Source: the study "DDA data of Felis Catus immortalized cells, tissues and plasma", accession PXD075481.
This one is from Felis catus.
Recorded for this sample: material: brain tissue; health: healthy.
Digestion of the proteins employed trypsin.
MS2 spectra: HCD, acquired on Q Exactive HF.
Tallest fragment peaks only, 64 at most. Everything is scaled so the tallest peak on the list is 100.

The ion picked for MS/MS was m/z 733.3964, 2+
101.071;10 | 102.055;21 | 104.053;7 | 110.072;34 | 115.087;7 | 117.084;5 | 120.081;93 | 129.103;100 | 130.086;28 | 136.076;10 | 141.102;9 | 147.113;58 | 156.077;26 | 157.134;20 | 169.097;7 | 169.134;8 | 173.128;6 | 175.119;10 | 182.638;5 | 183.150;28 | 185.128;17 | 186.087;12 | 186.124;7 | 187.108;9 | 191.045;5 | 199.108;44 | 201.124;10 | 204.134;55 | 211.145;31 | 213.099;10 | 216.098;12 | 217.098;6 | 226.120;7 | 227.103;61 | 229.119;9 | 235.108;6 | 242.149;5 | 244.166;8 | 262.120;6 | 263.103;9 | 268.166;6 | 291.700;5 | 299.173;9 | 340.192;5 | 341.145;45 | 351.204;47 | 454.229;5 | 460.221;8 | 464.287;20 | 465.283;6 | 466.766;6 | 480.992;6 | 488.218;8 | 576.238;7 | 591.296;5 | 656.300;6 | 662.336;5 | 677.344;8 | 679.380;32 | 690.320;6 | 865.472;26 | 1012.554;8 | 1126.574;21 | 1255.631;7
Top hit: LPENFSVSQIFGK, probability 99%
Calculated mass: 1464.7613 Da; Precursor mass error: +11.6 ppm; Share of listed intensity explained: 71%; Backbone bonds with an ion: 9 of 12; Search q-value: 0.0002; Protein: AB hydrolase-1 domain-containing protein (EPHX2, A0ABI7ZL20); Location: 82-94; Observed mass: 1464.778 Da
Matched peaks:
101.071;10 (immonium Q) | 102.055;21 (immonium E) | 104.053;7 (none) | 110.072;34 (none) | 115.087;7 (none) | 117.084;5 (none) | 120.081;93 (immonium F) | 129.103;100 (y1-H2O) | 130.086;28 (y1-NH3) | 136.076;10 (none) | 141.102;9 (none) | 147.113;58 (y1) | 156.077;26 (none) | 157.134;20 (none) | 169.097;7 (none) | 169.134;8 (none) | 173.128;6 (none) | 175.119;10 (none) | 182.638;5 (none) | 183.150;28 (a2) | 185.128;17 (none) | 186.087;12 (none) | 186.124;7 (y2-H2O) | 187.108;9 (y2-NH3) | 191.045;5 (none) | 199.108;44 (internal PE-CO) | 201.124;10 (none) | 204.134;55 (y2) | 211.145;31 (b2) | 213.099;10 (none) | 216.098;12 (internal SQ) | 217.098;6 (internal FS-H2O) | 226.120;7 (none) | 227.103;61 (internal PE) | 229.119;9 (none) | 235.108;6 (internal FS) | 242.149;5 (internal QI) | 244.166;8 (none) | 262.120;6 (internal NF) | 263.103;9 (none) | 268.166;6 (none) | 291.700;5 (none) | 299.173;9 (none) | 340.192;5 (b3) | 341.145;45 (internal PEN) | 351.204;47 (y3) | 454.229;5 (b4) | 460.221;8 (none) | 464.287;20 (y4) | 465.283;6 (none) | 466.766;6 (none) | 480.992;6 (none) | 488.218;8 (internal PENF) | 576.238;7 (none) | 591.296;5 (none) | 656.300;6 (none) | 662.336;5 (none) | 677.344;8 (none) | 679.380;32 (y6) | 690.320;6 (none) | 865.472;26 (y8) | 1012.554;8 (y9) | 1126.574;21 (y10) | 1255.631;7 (y11)